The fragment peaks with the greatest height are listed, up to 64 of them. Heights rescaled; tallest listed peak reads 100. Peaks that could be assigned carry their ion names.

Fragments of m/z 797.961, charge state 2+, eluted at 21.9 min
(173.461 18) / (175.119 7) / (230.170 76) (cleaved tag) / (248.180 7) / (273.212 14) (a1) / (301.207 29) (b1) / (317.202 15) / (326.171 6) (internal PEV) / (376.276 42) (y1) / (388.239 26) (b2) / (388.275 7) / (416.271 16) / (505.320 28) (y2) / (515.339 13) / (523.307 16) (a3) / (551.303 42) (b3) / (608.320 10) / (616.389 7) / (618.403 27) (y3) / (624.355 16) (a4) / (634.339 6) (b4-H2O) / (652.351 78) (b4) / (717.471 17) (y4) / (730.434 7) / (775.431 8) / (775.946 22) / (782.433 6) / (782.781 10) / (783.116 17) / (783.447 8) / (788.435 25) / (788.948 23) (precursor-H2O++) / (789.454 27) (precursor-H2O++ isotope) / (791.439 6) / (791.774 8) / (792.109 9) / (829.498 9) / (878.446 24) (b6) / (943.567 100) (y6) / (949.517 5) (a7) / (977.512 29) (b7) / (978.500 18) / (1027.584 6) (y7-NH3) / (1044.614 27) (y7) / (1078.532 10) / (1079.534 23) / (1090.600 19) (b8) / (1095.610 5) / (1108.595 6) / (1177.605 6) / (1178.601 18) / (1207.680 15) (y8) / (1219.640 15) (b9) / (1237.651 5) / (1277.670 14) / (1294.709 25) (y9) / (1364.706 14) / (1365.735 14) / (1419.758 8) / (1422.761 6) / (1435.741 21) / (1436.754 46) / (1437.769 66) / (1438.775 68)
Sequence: [TMT6plex]-ASYTPEVIEK[TMT6plex]
Confidence: confident
Not ruled out: n/a
Modifications: a TMT 6/10/11-plex tag on the N-terminus and a TMT 6/10/11-plex tag on K10; Chemical formula: C67[13C]8H121N13[15N]2O22; Share of listed intensity explained: 56%; Species: Homo sapiens
Likely interfering peptide: [TMT6plex]-SVVTGGVQSVMGSR, charge 2, m/z 796.93; its peaks: 175.119 y1, 416.271 b2, 515.339 b3, 616.389 b4, 730.434 b6, 829.498 b7, 1078.532 y11, 1177.605 y12

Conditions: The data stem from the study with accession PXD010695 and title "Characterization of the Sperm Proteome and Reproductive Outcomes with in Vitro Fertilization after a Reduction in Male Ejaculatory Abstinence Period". Sample from Homo sapiens. Experimental condition: material: sperm from semen; clinical group: normal. The enzyme used for digestion was trypsin. Instrument and fragmentation method: Orbitrap Fusion, HCD.